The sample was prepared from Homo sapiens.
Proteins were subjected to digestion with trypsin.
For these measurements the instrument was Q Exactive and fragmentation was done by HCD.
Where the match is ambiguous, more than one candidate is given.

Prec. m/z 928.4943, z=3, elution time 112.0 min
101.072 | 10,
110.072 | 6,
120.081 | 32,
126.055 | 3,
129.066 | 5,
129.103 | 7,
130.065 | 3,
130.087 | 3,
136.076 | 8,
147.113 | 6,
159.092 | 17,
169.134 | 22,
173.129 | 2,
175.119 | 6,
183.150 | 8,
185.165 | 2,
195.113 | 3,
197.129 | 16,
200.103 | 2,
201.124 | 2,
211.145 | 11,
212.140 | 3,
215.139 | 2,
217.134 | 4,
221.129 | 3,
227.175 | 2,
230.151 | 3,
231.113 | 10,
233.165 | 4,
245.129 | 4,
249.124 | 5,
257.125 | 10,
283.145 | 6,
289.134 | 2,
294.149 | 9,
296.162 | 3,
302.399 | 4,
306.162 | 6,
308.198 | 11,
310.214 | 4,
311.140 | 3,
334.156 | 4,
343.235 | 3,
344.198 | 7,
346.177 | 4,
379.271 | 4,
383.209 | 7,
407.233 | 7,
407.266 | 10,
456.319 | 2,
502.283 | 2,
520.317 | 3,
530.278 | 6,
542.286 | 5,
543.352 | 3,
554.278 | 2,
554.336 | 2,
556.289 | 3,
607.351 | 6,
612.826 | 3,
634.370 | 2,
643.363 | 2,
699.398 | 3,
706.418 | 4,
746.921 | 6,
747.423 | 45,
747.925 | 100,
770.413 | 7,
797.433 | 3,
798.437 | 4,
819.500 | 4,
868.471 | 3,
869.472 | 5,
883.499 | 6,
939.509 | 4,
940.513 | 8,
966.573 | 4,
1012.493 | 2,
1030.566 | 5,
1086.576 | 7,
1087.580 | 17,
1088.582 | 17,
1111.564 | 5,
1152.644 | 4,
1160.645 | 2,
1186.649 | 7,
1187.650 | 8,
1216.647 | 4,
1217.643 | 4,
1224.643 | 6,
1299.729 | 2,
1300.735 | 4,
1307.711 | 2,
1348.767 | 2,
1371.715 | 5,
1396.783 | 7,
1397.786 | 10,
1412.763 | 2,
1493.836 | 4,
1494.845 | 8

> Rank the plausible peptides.
GAQLSTLGHM(ox)VLFPVWFLYSLLM(ox)K (prob. 99%)

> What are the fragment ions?
- 120.081: immonium F
- 159.092: immonium W
- 101.072: a2
- 257.125: b3
- 294.149: y2
- 136.076: immonium Y
- 344.198: internal FPV
- 770.413: y6
- 383.209: internal PVW
- 129.103: y1-H2O
- 407.233: y3
- 607.351: y5
- 110.072: immonium H
- 1224.643: b12
- 147.113: y1
- 530.278: internal FPVW
- 883.499: y7
- 1371.715: b13
- 1030.566: y8
- 129.066: b2
- 1111.564: b11
- 1217.643: y9 iso1
- 1216.647: y9
- 966.573: y8-CH4SO
- 706.418: y6-CH4SO
- 819.500: y7-CH4SO
- 1152.644: y9-CH4SO
- 230.151: y2-CH4SO
- 130.087: y1-NH3
- 520.317: y4
- 556.289: b11++
- 543.352: y5-CH4SO
- 343.235: y3-CH4SO
- 612.826: b12++
- 456.319: y4-CH4SO
- 1307.711: b13-CH4SO
- 643.363: internal PVWFL
- 1348.767: y11-CH4SO
- 1412.763: y11
- 1012.493: b10
- 1160.645: b12-CH4SO

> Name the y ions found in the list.
y1, y2, y3, y4, y5, y6, y7, y8, y9 and y11.

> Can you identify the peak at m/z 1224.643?
The ion observed at m/z 1224.643 is b12. It represents the first 12 residues (GAQLSTLGHMVL), charge 1+.

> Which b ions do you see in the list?
b2, b3, b10, b11, b12 and b13.

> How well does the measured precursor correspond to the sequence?
Calc. m/z 928.4936, error +0.7 ppm.